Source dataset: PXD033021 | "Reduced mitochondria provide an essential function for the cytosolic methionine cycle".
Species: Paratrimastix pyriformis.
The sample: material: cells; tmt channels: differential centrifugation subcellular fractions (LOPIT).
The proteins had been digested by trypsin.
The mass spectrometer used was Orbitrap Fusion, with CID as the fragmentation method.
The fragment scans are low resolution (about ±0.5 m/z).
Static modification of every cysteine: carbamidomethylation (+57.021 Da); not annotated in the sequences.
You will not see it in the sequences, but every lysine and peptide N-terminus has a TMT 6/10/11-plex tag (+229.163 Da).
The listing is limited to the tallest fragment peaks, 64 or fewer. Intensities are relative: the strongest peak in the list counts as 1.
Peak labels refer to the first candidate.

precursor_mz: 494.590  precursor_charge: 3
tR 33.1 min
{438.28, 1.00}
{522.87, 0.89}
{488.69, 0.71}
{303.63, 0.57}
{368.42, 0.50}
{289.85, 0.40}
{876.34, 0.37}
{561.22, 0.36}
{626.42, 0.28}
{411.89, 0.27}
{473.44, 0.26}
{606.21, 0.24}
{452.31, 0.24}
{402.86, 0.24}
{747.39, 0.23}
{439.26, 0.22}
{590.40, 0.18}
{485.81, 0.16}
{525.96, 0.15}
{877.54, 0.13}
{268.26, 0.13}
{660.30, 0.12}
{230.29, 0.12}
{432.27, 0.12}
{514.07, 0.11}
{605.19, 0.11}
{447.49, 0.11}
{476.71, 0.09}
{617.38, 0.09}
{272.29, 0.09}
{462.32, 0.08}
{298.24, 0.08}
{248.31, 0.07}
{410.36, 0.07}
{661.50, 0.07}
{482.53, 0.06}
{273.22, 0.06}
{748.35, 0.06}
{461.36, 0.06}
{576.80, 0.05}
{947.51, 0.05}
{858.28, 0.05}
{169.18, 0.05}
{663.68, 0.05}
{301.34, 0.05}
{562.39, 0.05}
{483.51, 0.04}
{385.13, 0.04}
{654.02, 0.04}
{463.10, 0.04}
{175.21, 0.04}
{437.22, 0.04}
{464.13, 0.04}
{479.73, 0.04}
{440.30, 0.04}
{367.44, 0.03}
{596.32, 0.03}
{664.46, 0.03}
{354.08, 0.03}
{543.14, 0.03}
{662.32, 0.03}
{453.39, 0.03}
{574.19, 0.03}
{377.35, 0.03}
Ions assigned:
- 175.21: y1 +R
- 432.27: y3 +EQ
- 561.22: y4 +E
- 660.30: y5 +V
- 747.39: y6 +S
- 876.34: y7 +E
- 947.51: y8 +A
- 522.87: y9++ +P
- 301.34: b1 +A
- 438.28: b2 +H
- 268.26: b3++ +P
- 606.21: b4 +A
- 303.63: b4++
- 368.42: b5++ +E
- 411.89: b6++ +S
- 461.36: b7++ +V
- 525.96: b8++ +E
- 590.40: b9++ +E
- 543.14: y4-H2O
- 402.86: b6-H2O++
- 452.31: b7-H2O++
- 410.36: a2
- 488.69: prec-H2O+++
- 439.26: b2 iso1
- 562.39: y4 iso1
- 748.35: y6 iso1
- 877.54: y7 iso1
First choice: AHPAESVEEQR (prob. 99%)
Modified residues: only the fixed ones; Theoretical neutral mass: 1480.7473 Da; Explained intensity: 70%; Cleavages seen: 10 of 10; From protein: Narbonolide/10-deoxymethynolide synthase PikA1 (PAPYR_8948, A0ABQ8U9J5); Species: Paratrimastix pyriformis; Specificity: one end was not made by the enzyme